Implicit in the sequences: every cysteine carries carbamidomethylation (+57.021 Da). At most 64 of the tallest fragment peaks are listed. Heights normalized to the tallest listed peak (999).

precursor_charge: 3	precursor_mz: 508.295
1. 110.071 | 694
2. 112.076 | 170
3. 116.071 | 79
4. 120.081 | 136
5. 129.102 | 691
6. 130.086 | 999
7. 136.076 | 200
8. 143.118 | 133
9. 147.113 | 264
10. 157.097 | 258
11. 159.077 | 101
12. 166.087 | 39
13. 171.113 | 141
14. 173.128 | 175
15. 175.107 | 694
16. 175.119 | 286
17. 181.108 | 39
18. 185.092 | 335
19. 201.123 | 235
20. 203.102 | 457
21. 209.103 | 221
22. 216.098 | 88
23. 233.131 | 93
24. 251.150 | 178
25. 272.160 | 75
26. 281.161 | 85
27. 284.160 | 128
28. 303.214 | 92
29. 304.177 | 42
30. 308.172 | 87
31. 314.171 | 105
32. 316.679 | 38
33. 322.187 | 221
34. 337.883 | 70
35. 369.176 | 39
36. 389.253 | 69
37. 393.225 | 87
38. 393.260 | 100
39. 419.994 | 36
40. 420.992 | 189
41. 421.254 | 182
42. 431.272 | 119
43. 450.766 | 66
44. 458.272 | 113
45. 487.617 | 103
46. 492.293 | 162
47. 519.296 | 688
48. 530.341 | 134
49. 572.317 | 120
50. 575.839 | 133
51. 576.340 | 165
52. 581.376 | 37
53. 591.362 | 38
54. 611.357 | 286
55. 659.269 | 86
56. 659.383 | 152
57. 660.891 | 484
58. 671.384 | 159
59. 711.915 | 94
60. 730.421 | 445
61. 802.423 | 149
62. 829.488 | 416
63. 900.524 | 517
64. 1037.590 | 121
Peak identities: 110.071 -> imm(H) | 143.118 -> int. VA-CO | 171.113 -> int. VA | 173.128 -> int. TV-CO | 175.107 -> a2 | 175.119 -> y1 | 181.108 -> int. HA-CO | 185.092 -> b2-H2O | 201.123 -> int. TV | 203.102 -> b2 | 209.103 -> int. HA | 251.150 -> int. LH | 272.160 -> int. TVA | 284.160 -> b3-H2O | 303.214 -> y2 | 308.172 -> int. HAV | 322.187 -> int. ALH | 393.225 -> int. ALHA | 421.254 -> int. VALH | 431.272 -> y3 | 450.766 -> y8^2 | 519.296 -> y9^2 | 530.341 -> y4 | 575.839 -> y10^2 | 576.340 -> y10^2 iso1 | 611.357 -> y11^2 | 659.383 -> y5 | 660.891 -> y12^2 | 730.421 -> y6 | 829.488 -> y7 | 900.524 -> y8 | 1037.590 -> y9
First choice: TTVALHAVAEVQKR - 99%
Mods: none; Bond coverage: 12 of 13; Protein's organism: Roseburia intestinalis; Order not fixed by the main ion series: none

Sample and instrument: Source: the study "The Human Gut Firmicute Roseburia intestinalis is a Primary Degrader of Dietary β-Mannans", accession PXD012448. Sample from Roseburia intestinalis L1-82. Recorded for this sample: strain: L1-82; genome: PRJNA30005; medium: YCFA with 0.5% glucose; time: mid-exponential phase. Protein cleavage by trypsin. The spectra come from Q Exactive, and fragmentation was by HCD.